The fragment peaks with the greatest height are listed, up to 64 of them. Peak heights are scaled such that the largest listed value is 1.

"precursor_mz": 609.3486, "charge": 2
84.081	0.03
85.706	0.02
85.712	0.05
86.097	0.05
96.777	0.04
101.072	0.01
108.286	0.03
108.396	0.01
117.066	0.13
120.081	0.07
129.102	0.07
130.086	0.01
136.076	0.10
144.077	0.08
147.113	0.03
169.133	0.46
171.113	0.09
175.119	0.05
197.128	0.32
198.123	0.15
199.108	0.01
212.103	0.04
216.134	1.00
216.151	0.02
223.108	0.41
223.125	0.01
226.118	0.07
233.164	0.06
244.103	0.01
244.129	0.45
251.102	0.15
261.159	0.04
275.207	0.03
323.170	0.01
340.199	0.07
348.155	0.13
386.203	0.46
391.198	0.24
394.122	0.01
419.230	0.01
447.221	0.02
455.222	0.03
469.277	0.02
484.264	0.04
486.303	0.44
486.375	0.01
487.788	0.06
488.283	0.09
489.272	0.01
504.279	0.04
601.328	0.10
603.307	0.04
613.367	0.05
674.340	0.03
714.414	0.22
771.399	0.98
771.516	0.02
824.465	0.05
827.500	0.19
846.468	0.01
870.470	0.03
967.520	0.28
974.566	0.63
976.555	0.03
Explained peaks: K-17 immonium (84.081), L/I immonium (86.097), a1 (117.066), F immonium (120.081), y1-18 (129.102), y1-17 (130.086), y1 (147.113), int. PN (212.103), a2 (216.134), b2-18 (226.118), int. FI-28 (233.164), b2 (244.129), int. FI (261.159), y2 (275.207), int. PNK (340.199), b3 (391.198), int. DPNK (455.222), y4-17 (469.277), y4 (486.303), y8^2+ (487.788), int. FIID (489.272), b4 (504.279), y5 (601.328), y6 (714.414), y7 (827.500), y8 (974.566)
Rank 1: [Carbamidomethyl]-SVFIIDPNKK 60%
Precursor neutral mass: 1216.683 Da

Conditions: The protease used was trypsin. Recorded with HCD fragmentation (instrument: Q Exactive).